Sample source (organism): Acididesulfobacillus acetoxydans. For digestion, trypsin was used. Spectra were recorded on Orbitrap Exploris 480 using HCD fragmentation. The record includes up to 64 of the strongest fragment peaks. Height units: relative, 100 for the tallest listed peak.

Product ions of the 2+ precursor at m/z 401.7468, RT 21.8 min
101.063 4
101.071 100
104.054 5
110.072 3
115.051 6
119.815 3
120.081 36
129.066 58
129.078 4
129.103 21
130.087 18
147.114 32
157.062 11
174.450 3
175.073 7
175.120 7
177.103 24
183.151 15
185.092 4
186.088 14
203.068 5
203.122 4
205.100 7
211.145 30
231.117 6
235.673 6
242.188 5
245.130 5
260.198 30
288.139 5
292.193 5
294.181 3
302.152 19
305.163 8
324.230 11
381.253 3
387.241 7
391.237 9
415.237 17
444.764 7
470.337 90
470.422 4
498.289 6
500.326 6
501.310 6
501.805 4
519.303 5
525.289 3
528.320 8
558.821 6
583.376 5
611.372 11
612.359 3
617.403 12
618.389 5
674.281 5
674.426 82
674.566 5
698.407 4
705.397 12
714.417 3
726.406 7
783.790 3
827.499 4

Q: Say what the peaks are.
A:
147.114 → y1
260.198 → y2
470.337 → y4
235.673 → y4++
617.403 → y5
674.426 → y6
129.066 → b2
186.088 → b3
129.103 → y1-H2O
130.087 → y1-NH3
242.188 → y2-H2O
525.289 → b6-H2O
101.071 → a2
183.151 → internal PI-CO
211.145 → internal PI
245.130 → internal FP
302.152 → internal GFP
324.230 → internal PII
415.237 → internal GFPI
120.081 → imm(F)

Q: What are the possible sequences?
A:
#1 GAGFPIIK (99%)

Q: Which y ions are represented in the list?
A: y1, y2, y4, y5 and y6.

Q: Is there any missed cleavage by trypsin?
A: It has none.

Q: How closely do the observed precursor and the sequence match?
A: That is an error of +5.2 ppm, since the calculated m/z is 401.7447.

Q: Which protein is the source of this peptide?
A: N-(5'-phosphoribosyl)anthranilate isomerase (trpF, A0A8S0WZN8), residues 93 to 100.